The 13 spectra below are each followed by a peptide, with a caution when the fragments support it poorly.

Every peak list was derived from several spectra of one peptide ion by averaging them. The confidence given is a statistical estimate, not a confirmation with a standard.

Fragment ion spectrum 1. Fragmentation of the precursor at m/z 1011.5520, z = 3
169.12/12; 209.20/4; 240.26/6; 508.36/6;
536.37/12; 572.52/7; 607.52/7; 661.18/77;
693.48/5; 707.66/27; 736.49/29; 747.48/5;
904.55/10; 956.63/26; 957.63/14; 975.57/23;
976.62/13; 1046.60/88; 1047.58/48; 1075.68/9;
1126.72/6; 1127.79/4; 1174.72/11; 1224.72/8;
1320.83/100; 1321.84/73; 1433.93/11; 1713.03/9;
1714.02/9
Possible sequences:
  HVAVEEAPAAAPAQASVLPPAVPTQELAAVK (confidence 90%)
Annotation: 209.20 = a2; 508.36 = a5; 536.37 = b5; 572.52 = b12++; 661.18 = y13++; 707.66 = b15++; 736.49 = b7; 904.55 = b9; 956.63 = y9; 957.63 = y9 13C; 975.57 = b10; 976.62 = b10 13C; 1046.60 = b11; 1047.58 = b11 13C; 1126.72 = y11; 1127.79 = y11 13C; 1320.83 = y13; 1321.84 = y13 13C; 1433.93 = y14; 1713.03 = b18; 1714.02 = b18 13C

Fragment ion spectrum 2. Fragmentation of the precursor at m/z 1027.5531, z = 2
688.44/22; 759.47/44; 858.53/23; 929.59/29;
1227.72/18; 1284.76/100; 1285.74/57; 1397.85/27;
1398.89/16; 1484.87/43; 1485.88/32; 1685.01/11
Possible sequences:
  IQGASLSIGQVAAVAAGAGGEAR (confidence 90%)
Annotation: 688.44 = y8; 759.47 = y9; 858.53 = y10; 929.59 = y11; 1227.72 = y14; 1284.76 = y15; 1285.74 = y15 13C; 1397.85 = y16; 1398.89 = y16 13C; 1484.87 = y17; 1485.88 = y17 13C; 1685.01 = y19

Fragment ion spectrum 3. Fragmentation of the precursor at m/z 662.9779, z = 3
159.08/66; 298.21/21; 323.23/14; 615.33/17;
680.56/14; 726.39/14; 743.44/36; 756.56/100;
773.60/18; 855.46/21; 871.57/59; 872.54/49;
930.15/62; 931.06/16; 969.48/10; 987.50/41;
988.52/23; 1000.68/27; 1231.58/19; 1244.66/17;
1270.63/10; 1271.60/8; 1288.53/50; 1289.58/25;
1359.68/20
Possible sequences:
  KPDTWDEDEDGIWKPR (confidence 99%)
Annotation: 159.08 = immonium W; 323.23 = b3-H2O; 680.56 = y11++; 726.39 = b6-NH3; 743.44 = b6; 756.56 = y6; 773.60 = y12++; 855.46 = b7-NH3; 871.57 = y7; 930.15 = y15++; 969.48 = b8-H2O; 987.50 = b8; 988.52 = b8 13C; 1000.68 = y8; 1231.58 = b10; 1244.66 = y10; 1270.63 = b11-H2O; 1288.53 = b11; 1289.58 = b11 13C; 1359.68 = y11

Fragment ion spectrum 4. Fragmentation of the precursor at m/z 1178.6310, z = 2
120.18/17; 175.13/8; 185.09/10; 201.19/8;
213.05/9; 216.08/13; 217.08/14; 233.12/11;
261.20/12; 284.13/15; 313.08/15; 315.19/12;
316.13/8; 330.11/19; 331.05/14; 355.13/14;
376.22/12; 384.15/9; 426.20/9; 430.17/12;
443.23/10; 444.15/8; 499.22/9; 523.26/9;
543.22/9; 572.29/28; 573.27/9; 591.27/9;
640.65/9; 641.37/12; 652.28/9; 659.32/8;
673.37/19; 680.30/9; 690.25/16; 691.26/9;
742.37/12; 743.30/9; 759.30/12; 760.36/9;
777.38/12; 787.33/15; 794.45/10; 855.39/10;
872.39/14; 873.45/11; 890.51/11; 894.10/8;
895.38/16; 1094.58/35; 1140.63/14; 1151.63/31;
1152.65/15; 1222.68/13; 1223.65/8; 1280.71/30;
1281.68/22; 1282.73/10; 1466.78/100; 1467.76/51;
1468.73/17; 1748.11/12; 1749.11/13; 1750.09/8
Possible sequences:
  FLDTNVSIPFAGPPLNTPSLQK (confidence 99%)
Annotation: 233.12 = a2; 261.20 = b2; 376.22 = b3; 572.29 = y5; 591.27 = b5; 673.37 = y6; 690.25 = b6; 691.26 = b6 13C; 759.30 = b7-H2O; 777.38 = b7; 787.33 = y7; 872.39 = b8-H2O; 890.51 = b8; 1094.58 = y10; 1151.63 = y11; 1152.65 = y11 13C; 1222.68 = y12; 1223.65 = y12 13C; 1466.78 = y14; 1467.76 = y14 13C

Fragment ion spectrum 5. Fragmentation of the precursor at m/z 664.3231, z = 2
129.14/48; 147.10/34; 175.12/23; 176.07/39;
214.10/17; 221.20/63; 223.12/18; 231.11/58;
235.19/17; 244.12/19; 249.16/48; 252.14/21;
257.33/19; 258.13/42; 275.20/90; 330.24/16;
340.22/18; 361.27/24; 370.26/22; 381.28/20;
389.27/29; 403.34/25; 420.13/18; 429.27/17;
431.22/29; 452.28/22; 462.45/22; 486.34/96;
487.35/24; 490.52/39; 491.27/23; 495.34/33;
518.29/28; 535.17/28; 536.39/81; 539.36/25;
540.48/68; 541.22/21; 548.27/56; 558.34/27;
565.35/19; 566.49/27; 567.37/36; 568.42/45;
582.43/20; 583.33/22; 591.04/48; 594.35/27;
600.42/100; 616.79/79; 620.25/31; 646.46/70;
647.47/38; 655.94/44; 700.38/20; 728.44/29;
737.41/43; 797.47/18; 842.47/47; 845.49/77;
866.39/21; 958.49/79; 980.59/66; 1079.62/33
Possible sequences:
  FTVNEHNPNQK (confidence 99%)
Annotation: 129.14 = y1-H2O; 147.10 = y1; 221.20 = a2; 231.11 = b2-H2O; 249.16 = b2; 275.20 = y2; 330.24 = b3-H2O; 389.27 = y3; 486.34 = y4; 487.35 = y4 13C; 540.48 = y9++; 583.33 = y5-NH3; 591.04 = y10++; 600.42 = y5; 700.38 = a6; 728.44 = b6; 737.41 = y6; 842.47 = b7; 866.39 = y7; 980.59 = y8; 1079.62 = y9

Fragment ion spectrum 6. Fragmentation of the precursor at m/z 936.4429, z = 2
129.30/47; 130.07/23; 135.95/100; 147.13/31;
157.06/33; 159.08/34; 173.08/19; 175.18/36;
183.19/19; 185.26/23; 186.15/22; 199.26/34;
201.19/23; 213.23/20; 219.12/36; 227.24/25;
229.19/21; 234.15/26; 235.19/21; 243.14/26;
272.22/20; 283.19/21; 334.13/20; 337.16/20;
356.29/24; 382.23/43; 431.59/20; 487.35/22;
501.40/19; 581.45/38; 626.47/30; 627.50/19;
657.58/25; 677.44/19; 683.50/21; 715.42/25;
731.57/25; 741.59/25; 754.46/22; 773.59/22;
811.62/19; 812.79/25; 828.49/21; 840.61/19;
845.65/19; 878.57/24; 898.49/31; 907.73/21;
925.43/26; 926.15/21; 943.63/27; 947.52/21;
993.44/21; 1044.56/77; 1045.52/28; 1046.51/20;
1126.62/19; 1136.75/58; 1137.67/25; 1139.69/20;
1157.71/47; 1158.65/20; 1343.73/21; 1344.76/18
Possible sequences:
  FAYFWITDSC[+57.0215]PHTVK (confidence 99%)
Annotation: 129.30 = y1-H2O; 135.95 = immonium Y; 147.13 = y1; 159.08 = immonium W; 201.19 = b2-H2O; 219.12 = b2; 229.19 = y2-NH3; 382.23 = b3; 501.40 = a4; 581.45 = y5; 715.42 = b5; 741.59 = y6; 828.49 = b6 or y7; 925.43 = y8-H2O; 943.63 = y8; 1044.56 = y9; 1045.52 = y9 13C; 1139.69 = y10-H2O; 1157.71 = y10; 1158.65 = y10 13C; 1343.73 = y11; 1344.76 = y11 13C

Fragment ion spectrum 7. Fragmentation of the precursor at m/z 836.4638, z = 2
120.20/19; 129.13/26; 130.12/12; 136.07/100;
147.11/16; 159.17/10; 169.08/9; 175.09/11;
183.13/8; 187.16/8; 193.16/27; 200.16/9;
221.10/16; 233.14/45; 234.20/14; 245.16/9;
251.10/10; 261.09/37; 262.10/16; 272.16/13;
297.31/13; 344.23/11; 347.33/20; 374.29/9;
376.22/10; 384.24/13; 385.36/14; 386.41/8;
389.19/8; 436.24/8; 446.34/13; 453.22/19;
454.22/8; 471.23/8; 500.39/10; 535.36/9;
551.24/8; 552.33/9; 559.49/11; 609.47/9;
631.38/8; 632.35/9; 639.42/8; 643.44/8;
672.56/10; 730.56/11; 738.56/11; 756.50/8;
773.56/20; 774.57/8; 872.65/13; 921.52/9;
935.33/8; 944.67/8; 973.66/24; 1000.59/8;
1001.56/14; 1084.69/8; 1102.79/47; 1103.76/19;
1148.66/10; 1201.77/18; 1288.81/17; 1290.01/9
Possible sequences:
  GYYSVETVTLLVSLK (confidence 98%)
Annotation: 129.13 = y1-H2O; 136.07 = immonium Y; 147.11 = y1; 193.16 = a2; 221.10 = b2; 347.33 = y3; 384.24 = b3; 446.34 = y4; 453.22 = b4-H2O; 471.23 = b4; 552.33 = b5-H2O; 559.49 = y5; 672.56 = y6; 756.50 = y7-NH3; 773.56 = y7; 774.57 = y7 13C; 872.65 = y8; 973.66 = y9; 1000.59 = b9; 1084.69 = y10-H2O; 1102.79 = y10; 1103.76 = y10 13C; 1201.77 = y11; 1288.81 = y12; 1290.01 = y12 13C

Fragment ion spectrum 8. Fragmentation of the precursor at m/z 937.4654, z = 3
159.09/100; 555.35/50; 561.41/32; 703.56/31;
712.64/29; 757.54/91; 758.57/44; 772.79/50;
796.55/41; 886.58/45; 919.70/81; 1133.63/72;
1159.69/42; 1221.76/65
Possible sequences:
  KYDGVVHC[+57.0215]TVGTSWSTFEPVLAATGK (confidence 60%)
Annotation: 159.09 = immonium W; 712.64 = b19-NH3+++; 1133.63 = y11; 1159.69 = b10

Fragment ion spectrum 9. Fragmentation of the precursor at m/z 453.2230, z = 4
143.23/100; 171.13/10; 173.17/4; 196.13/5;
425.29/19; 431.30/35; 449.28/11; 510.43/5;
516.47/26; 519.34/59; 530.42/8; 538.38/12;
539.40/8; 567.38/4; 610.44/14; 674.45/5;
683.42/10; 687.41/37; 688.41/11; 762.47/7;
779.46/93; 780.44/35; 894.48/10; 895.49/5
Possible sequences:
  GLGMHVIAHDPYASADR (confidence 90%)
Annotation: 143.23 = a2; 171.13 = b2; 431.30 = b12+++ or y4-NH3; 516.47 = y9++ or b10++; 519.34 = y5; 567.38 = a6; 762.47 = y7-NH3; 779.46 = y7; 780.44 = y7 13C; 894.48 = y8; 895.49 = y8 13C

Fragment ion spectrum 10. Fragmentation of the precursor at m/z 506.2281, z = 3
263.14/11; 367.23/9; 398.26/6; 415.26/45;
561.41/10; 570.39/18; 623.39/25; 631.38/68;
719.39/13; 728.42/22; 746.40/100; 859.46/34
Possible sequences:
  GPSTNSNLDTDHMK (confidence 90%)
Annotation: 398.26 = y3-NH3; 415.26 = y3; 631.38 = y5; 728.42 = y6-H2O; 746.40 = y6; 859.46 = y7

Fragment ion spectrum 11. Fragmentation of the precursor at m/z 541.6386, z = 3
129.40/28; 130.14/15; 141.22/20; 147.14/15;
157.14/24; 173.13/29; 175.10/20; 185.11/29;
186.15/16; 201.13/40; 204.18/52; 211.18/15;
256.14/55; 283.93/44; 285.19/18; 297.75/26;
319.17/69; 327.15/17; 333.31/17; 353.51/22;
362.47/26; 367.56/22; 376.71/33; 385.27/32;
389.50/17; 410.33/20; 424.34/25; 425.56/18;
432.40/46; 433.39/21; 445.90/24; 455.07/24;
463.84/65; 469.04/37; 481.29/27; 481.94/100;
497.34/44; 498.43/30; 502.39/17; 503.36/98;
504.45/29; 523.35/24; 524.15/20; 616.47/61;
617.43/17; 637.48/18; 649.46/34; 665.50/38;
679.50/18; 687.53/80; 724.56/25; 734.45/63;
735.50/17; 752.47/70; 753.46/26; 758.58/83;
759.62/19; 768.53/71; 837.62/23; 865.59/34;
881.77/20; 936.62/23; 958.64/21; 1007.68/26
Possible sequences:
  GRPWPASLAALALDGK (confidence 99%)
Annotation: 130.14 = y1-NH3; 147.14 = y1; 204.18 = y2; 297.75 = b5++; 319.17 = y3; 333.31 = b6++; 376.71 = b7++; 424.34 = b8-H2O++; 432.40 = y4; 469.04 = b9++; 497.34 = b4; 503.36 = y5; 616.47 = y6; 617.43 = y6 13C; 637.48 = a6; 665.50 = b6; 687.53 = y7; 734.45 = b7-H2O; 752.47 = b7; 753.46 = b7 13C; 758.58 = y8; 759.62 = y8 13C; 865.59 = b8; 936.62 = b9; 958.64 = y10; 1007.68 = b10

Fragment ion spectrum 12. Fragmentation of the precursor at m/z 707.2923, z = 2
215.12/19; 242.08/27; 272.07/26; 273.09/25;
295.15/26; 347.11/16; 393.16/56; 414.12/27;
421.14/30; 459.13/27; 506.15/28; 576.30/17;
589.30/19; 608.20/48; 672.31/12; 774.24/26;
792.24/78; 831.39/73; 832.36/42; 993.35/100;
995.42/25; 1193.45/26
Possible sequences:
  GYEAAMGPMDTDR (confidence 90%)
Annotation: 272.07 = y2-H2O; 393.16 = a4; 421.14 = b4; 506.15 = y4; 774.24 = y7-NH3; 993.35 = y9; 995.42 = a10; 1193.45 = y11

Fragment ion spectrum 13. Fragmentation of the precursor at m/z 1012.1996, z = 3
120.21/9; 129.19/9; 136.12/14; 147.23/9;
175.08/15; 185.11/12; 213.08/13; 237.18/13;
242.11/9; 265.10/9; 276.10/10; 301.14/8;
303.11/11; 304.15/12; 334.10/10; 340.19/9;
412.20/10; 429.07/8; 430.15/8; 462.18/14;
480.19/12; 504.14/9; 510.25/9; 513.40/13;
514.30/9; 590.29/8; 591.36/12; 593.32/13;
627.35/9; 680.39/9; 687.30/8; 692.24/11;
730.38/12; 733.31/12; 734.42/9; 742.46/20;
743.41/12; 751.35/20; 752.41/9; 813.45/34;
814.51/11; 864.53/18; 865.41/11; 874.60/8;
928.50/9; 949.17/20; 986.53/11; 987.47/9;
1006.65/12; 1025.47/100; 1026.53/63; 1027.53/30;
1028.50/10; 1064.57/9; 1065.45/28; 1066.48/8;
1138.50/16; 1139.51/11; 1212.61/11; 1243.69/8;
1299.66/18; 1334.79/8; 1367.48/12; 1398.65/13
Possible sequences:
  HALSAISAIYSLQQGDQLIPDAPELVER (confidence 90%)
Annotation: 136.12 = immonium Y; 175.08 = y1; 304.15 = y2; 462.18 = b5-H2O; 480.19 = b5; 513.40 = y9++; 593.32 = b6; 627.35 = y5-H2O; 680.39 = b7; 733.31 = b8-H2O or b14-H2O++; 742.46 = y6 or b14++; 751.35 = b8; 752.41 = b8 13C; 813.45 = y7; 814.51 = y7 13C; 864.53 = b9; 865.41 = b9 13C; 928.50 = y8; 949.17 = b18++; 1025.47 = y9; 1026.53 = y9 13C; 1138.50 = y10; 1139.51 = y10 13C; 1212.61 = y22-H2O++

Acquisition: Sample species: Zea mays. Tandem mass spectra were obtained by HCD. Low-resolution MS/MS; allow 0.5 m/z on fragment masses.